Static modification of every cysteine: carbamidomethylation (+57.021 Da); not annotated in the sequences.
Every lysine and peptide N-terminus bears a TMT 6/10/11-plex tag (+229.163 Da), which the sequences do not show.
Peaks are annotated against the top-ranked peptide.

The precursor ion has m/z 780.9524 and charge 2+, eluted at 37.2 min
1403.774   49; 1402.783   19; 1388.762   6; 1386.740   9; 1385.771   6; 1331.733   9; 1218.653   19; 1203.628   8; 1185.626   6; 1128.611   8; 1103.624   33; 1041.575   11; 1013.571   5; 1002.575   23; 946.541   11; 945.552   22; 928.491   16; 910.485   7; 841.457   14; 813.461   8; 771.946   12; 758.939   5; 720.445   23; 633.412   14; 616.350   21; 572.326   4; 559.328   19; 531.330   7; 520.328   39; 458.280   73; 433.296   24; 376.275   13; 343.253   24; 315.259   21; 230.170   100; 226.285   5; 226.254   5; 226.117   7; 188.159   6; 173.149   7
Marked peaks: y(1)+ +K = 376.275; y(2)+ +G = 433.296; y(3)+ +S = 520.328; y(4)+ +L = 633.412; y(5)+ +S = 720.445; y(7)+ +PQ = 945.552; y(8)+ +G = 1002.575; y(9)+ +T = 1103.624; y(10)+ +D = 1218.653; b(1)+ +L = 343.253; b(2)+ +D = 458.280; b(3)+ +T = 559.328; b(4)+ +G = 616.350; b(6)+ +PQ = 841.457; b(7)+ +S = 928.491; b(8)+ +L = 1041.575; b(9)+ +S = 1128.611; b(10)+ +G = 1185.626; b(7)-H2O+ = 910.485; a(1)+ = 315.259; a(3)+ = 531.330; a(6)+ = 813.461; parent-H2O++ = 771.946; int PQ = 226.117; whole tag = 230.170
Rank 1: LDTGPQSLSGK - 99%
Mods: only the fixed ones | Explained intensity: 79% | Backbone bonds with an ion: 9 of 10

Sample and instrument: Species: Homo sapiens. The sample: strain: SaOS-2; material: osteosarcoma cells; tmt mix: MST4 overexpression and empty vector control, three replicates each. Proteins were digested with trypsin. Tandem mass spectra were obtained on Orbitrap Fusion by means of HCD fragmentation.